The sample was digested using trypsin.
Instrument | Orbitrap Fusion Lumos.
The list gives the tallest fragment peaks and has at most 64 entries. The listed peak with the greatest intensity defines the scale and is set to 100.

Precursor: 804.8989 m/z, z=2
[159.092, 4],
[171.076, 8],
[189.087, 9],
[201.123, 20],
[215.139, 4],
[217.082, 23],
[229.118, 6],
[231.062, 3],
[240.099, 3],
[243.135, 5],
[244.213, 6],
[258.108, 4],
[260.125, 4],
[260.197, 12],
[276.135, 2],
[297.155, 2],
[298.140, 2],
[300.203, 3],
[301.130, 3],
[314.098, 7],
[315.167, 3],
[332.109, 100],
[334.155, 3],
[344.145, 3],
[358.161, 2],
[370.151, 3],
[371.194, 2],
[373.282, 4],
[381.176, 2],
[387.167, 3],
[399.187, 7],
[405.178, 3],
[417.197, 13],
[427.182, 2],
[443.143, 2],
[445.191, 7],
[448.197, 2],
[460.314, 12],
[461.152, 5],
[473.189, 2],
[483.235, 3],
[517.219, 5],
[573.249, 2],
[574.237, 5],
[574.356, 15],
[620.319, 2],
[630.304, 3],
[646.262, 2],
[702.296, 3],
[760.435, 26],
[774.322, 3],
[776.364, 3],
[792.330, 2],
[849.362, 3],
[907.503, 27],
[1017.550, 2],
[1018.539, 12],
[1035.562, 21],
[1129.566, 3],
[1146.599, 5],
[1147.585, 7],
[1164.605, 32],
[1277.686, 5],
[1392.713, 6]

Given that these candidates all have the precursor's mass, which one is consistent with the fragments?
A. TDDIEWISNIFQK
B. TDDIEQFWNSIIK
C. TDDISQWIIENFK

TDDIEQFWNSIIK (B).

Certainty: 0.99
Explained peaks: imm. W = 159.092, a2 = 189.087, int(SI) = 201.123, int(IE-CO) = 215.139, b2 = 217.082, int(DI) = 229.118, int(DD) = 231.062, int(EQ-H2O) = 240.099, int(IE) = 243.135, int(EQ) = 258.108, y2 = 260.197, int(QF) = 276.135, int(NSI-H2O) = 297.155, int(WN) = 301.130, b3-H2O = 314.098, int(NSI) = 315.167, b3 = 332.109, int(FW) = 334.155, int(DDI) = 344.145, int(DIE) = 358.161, int(IEQ) = 371.194, y3 = 373.282, int(EQF-H2O) = 387.167, int(EQF) = 405.178, a4 = 417.197, b4-H2O = 427.182, b4 = 445.191, int(FWN) = 448.197, y4 = 460.314, int(DDIE) = 473.189, b5 = 574.237, y5 = 574.356, b6 = 702.296, y6 = 760.435, b7 = 849.362, y7 = 907.503, y8-H2O = 1017.550, y8-NH3 = 1018.539, y8 = 1035.562, y9-H2O = 1146.599, y9-NH3 = 1147.585, y9 = 1164.605, y10 = 1277.686, y11 = 1392.713